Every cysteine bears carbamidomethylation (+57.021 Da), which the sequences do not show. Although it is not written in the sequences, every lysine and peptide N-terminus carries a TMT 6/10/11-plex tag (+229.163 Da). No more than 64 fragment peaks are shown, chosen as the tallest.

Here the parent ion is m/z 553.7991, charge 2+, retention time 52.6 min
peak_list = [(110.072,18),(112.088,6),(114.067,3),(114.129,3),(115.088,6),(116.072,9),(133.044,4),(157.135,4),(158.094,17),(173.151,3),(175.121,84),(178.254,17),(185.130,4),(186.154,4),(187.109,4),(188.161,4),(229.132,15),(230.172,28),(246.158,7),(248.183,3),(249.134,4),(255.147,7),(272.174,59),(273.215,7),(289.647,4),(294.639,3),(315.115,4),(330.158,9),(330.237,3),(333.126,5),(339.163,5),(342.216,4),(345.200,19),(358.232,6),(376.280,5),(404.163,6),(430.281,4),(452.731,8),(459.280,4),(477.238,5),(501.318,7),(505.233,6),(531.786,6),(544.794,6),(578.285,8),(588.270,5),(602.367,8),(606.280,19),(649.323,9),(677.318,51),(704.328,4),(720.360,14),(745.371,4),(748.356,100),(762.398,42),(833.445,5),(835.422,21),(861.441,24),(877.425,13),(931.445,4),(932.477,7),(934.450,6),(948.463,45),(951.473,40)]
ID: QTFNDPR (0.85)
Elemental formula: C45[13C]4H76N13[15N]O15
Calculated monoisotopic mass: 1105.5719 Da
Cleavages seen: 4 of 6
Source protein: Uncharacterized protein (Dhaf_0589, B8FV09)
Residues: 227-233
Precursor neutral mass: 1105.584 Da
Fragment ions:
* 175.12 = y1
* 272.17 = y2
* 358.23 = b1
* 459.28 = b2
* 835.42 = b5
* 932.48 = b6
* 158.09 = y1-NH3
* 255.15 = y2-NH3
* 330.24 = a1
* 544.79 = prec-H2O 2+
* 112.09 = imm. R-NH3
* 230.17 = whole tag

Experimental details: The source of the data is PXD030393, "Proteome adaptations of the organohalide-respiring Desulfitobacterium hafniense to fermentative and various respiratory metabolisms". The material is from Desulfitobacterium hafniense DCB-2. Experimental condition: strain: DCB-2; material: cells; extract: OFF-Gel peptide fraction; fraction: 05. The digesting enzyme was trypsin. For these measurements the instrument was Orbitrap Fusion Lumos and fragmentation was done by HCD.